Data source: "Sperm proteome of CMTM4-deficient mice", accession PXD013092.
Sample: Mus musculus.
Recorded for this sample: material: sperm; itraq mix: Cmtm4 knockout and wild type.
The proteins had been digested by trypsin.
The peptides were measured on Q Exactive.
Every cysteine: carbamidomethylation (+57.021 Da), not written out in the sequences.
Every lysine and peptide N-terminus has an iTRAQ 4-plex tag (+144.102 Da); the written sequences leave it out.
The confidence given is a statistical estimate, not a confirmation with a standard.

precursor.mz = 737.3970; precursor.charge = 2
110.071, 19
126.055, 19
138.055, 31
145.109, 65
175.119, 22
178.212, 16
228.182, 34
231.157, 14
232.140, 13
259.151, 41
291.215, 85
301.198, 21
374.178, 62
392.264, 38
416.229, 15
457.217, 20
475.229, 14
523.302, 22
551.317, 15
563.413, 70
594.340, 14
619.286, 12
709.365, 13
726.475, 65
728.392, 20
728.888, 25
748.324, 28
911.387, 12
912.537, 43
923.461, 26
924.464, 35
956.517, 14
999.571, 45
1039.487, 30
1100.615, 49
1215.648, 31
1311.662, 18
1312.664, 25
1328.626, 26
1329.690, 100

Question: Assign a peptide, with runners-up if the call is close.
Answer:
#1 NDTSGEYKK (0.99)

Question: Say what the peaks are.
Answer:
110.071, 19 n/a
126.055, 19 n/a
138.055, 31 n/a
145.109, 65 cleaved tag
175.119, 22 n/a
178.212, 16 n/a
228.182, 34 n/a
231.157, 14 a1
232.140, 13 n/a
259.151, 41 b1
291.215, 85 y1
301.198, 21 n/a
374.178, 62 b2
392.264, 38 n/a
416.229, 15 n/a
457.217, 20 b3-H2O
475.229, 14 b3
523.302, 22 n/a
551.317, 15 n/a
563.413, 70 y2
594.340, 14 n/a
619.286, 12 b5
709.365, 13 n/a
726.475, 65 y3
728.392, 20 prec-H2O 2+
728.888, 25 prec-NH3 2+
748.324, 28 b6
911.387, 12 b7
912.537, 43 y5
923.461, 26 n/a
924.464, 35 n/a
956.517, 14 n/a
999.571, 45 y6
1039.487, 30 n/a
1100.615, 49 y7
1215.648, 31 y8
1311.662, 18 n/a
1312.664, 25 n/a
1328.626, 26 n/a
1329.690, 100 n/a

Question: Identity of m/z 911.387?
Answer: m/z 911.387 is b7: the first 7 residues (NDTSGEY), charge 1+.

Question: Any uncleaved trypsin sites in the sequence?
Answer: 1: after K8.